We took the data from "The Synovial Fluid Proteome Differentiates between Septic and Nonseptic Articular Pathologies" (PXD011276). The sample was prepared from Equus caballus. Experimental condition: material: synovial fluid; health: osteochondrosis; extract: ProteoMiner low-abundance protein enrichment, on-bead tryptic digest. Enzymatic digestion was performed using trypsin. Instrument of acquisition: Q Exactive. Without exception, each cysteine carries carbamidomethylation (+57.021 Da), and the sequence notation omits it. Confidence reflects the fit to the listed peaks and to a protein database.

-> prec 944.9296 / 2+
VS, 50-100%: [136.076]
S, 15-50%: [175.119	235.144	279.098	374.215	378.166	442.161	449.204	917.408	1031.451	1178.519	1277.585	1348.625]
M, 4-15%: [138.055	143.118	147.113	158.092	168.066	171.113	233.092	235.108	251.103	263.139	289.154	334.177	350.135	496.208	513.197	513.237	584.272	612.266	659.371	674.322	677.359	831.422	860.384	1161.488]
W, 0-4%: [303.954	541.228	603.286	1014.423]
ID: YDYVAVFNGGEANDAQR
Probability correct: 99%
Could also be: n/a
Intensity explained: 87%
Bonds covered: 12 of 16
From protein: Procollagen C-endopeptidase enhancer 2 (PCOLCE2, A0A9L0S491)
Residues the ladder does not order: Y1-D2, G10-E11, N13-D14, A15-Q16
Peak assignments: {"136.076": "immonium Y", "143.118": "int(VA-CO)", "158.092": "y1-NH3", "171.113": "int(VA)", "175.119": "y1", "235.144": "int(YV-CO)", "251.103": "a2", "263.139": "int(YV)", "279.098": "b2", "334.177": "int(YVA)", "374.215": "y3", "378.166": "int(DYV)", "442.161": "b3", "449.204": "int(DYVA)", "513.237": "a4", "541.228": "b4", "584.272": "a5", "603.286": "y5", "612.266": "b5", "674.322": "y6", "860.384": "y8", "917.408": "y9", "1014.423": "y10-NH3", "1031.451": "y10", "1161.488": "y11-NH3", "1178.519": "y11", "1277.585": "y12", "1348.625": "y13"}